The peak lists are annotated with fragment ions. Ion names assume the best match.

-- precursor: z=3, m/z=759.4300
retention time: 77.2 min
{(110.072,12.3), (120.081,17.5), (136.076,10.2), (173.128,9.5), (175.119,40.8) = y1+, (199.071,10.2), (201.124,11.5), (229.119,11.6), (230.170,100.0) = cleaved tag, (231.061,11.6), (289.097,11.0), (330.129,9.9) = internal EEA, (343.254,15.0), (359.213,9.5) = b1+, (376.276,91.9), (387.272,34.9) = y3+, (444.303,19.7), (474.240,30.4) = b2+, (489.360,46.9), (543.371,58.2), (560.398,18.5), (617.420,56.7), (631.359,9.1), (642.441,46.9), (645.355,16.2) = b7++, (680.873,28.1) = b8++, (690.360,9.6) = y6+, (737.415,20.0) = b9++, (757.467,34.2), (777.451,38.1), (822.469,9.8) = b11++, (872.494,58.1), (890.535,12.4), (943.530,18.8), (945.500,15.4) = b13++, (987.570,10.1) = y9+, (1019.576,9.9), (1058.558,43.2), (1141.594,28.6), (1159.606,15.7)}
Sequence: [TMT6plex]-EDISK[TMT6plex]EEALLGMDLVR [almost certain, 99%]
PTMs: a TMT 6/10/11-plex tag on the N-terminus and a TMT 6/10/11-plex tag on K5 | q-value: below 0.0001 | Protein: Secernin-3 (Scrn3, Q3TMH2) | Position in protein: 99-114 | Taxon: Mus musculus | Residues the ladder does not order: I3-E7, M12-D13, L14-V15

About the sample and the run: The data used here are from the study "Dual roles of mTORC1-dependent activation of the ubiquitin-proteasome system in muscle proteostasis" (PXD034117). The sample originates from Mus musculus. Conditions of this sample: material: skeletal muscle. Digested with trypsin. For these measurements the instrument was Q Exactive HF.